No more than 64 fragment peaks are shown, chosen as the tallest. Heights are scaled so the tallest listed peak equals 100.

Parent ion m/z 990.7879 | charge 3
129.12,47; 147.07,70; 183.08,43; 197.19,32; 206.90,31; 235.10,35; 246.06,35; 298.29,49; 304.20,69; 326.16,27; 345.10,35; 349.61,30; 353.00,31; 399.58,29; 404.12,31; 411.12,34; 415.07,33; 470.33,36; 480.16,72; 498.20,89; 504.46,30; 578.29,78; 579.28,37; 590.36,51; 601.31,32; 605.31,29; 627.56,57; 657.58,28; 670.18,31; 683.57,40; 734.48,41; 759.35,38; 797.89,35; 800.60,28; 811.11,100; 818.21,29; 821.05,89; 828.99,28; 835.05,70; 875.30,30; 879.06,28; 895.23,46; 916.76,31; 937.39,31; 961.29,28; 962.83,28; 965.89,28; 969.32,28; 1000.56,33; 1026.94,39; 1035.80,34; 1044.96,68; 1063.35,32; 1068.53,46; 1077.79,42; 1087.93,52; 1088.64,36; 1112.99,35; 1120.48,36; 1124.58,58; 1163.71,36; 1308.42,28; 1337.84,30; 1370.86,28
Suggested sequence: (-nh3)-QADLSFSSPVEM(ox)KNEKSEEEQSSASVK
Posterior probability: 99%
Also possible: none in contention
Modifications: ammonia loss on the N-terminus and oxidation on M12
Molecular formula: C123H196N32O51S
Calculated mass: 2969.3448 Da
Matched intensity: 25%
Protein's organism: Mus musculus
Measured neutral mass: 2969.342 Da
Order not shown by the fragments: Q1-A2, D3-L4, S8-E15, K16-E19, E20-Q21, A24-V26
Interpreted peaks:
mz,ion
147.07,y1+ +K
404.12,y4+ +ASV
578.29,y6+ +SS
1308.42,y12+
1120.48,y20++
1163.71,y21++ +S
183.08,b2+ +(-nh3)-QA
411.12,b4+ +DL
498.20,b5+ +S
1068.53,b19++
129.12,y1-H2O+
969.32,y17-H2O++
480.16,y13+++ or b5-H2O+
579.28,y6+ 13C

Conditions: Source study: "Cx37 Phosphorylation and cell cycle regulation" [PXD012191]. The sample comes from Mus musculus. Experimental condition: strain: iRin37-WT (rat insulinoma cell line); material: cells, immunoprecipitated Cx37 gel band; genotype: doxycycline-inducible wild type Cx37; time: 24 h doxycycline induction; extract: Cx37 immunoprecipitation, in-gel trypsin digest. For these measurements the instrument was Orbitrap Fusion Lumos. MS2 resolution: low (0.5 m/z tolerance).